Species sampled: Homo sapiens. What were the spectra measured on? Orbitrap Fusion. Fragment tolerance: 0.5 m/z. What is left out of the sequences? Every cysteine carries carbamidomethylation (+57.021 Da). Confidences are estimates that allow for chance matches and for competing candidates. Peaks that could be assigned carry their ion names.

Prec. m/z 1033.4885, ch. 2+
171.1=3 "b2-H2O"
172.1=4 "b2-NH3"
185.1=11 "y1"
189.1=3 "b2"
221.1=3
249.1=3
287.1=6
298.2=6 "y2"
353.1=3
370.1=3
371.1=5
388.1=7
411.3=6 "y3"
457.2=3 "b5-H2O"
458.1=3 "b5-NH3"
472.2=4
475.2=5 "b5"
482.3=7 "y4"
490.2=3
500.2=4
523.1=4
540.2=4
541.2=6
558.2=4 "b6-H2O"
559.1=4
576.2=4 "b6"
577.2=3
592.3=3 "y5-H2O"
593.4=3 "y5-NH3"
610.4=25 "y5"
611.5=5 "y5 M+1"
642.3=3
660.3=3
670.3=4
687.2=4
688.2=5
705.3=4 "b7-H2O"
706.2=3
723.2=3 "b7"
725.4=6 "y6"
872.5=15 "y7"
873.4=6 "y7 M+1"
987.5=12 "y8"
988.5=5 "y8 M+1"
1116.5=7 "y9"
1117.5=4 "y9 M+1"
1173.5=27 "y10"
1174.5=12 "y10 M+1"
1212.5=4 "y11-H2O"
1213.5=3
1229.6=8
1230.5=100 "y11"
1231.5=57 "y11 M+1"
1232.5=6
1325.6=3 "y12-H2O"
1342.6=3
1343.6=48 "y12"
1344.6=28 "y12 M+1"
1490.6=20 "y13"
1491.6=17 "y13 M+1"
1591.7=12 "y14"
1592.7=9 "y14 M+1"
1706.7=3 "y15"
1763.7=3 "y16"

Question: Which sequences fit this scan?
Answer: STNGDTFLGGEDFDQALLR(+10.01), 0.99